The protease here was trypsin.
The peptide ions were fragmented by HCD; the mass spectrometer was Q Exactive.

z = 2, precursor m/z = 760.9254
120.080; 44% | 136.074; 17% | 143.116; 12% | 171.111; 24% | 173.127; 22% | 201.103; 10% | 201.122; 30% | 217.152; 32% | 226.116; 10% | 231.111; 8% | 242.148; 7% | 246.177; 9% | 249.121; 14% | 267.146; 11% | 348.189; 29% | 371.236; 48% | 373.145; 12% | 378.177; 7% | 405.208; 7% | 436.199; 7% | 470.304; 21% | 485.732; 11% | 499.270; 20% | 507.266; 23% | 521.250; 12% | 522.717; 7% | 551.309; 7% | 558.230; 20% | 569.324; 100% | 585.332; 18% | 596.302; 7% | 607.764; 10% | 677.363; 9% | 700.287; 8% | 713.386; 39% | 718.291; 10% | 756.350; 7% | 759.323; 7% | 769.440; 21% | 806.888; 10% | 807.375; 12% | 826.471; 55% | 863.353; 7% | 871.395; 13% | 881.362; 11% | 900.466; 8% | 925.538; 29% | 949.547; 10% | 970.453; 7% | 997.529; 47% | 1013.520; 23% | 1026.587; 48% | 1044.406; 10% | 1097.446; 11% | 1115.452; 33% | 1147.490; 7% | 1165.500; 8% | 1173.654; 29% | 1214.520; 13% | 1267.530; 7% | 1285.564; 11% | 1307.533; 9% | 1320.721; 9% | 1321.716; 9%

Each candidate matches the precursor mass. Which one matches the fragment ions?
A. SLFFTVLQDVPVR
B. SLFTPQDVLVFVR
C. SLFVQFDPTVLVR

Option: A; peptide: SLFFTVLQDVPVR. Matched b and y ions: 12 for A, 4 for B and 4 for C.

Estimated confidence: 0.99
Fragment assignments:
ion	m/z
immonium F	120.080
a2	173.127
b2	201.122
b3	348.189
y3	371.236
y4	470.304
y5	585.332
b5	596.302
b6-H2O	677.363
y6	713.386
y7	826.471
y8	925.538
y9	1026.587
y10	1173.654
y11	1320.721
y11 iso1	1321.716